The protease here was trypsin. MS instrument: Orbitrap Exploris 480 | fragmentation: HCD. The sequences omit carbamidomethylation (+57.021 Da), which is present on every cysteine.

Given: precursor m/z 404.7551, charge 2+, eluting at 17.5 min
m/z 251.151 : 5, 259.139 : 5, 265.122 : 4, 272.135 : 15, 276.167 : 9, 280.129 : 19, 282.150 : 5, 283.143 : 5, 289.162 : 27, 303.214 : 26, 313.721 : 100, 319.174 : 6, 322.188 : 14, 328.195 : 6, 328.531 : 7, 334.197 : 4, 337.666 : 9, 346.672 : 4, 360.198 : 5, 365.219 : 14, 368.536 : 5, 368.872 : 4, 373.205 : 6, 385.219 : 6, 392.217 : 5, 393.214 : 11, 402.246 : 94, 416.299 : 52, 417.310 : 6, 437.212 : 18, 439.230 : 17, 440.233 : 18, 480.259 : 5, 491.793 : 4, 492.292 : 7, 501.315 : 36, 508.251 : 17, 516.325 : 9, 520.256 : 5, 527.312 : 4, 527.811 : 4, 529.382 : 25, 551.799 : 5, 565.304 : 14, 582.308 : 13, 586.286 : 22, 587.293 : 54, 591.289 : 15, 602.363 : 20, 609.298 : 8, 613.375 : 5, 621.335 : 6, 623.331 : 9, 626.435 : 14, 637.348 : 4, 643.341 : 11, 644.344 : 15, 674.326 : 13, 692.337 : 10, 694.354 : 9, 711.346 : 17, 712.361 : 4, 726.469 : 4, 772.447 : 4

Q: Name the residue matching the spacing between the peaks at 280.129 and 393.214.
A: The two peaks differ by 113.085; this matches leucine or isoleucine (L/I), residue mass 113.084.

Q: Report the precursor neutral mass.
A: From (m/z − 1.00728) × 2 we get 807.496 Da.

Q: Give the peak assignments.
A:
ion	m/z
b3	280.129
y2	303.214
y5++	313.721
a4	365.219
b4	393.214
y3	416.299
y4	529.382
y5	626.435

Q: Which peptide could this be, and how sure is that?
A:
* (pyro)-QAPILKR (0.95)